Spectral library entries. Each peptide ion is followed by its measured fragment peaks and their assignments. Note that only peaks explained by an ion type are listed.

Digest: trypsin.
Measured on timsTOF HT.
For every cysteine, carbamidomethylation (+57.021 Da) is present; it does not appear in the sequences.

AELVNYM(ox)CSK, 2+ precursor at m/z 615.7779
- 201.086,100 b2
- 234.149,4 y2
- 314.172,11 b3
- 394.175,7 y3
- 541.222,4 y4
Probability: 99%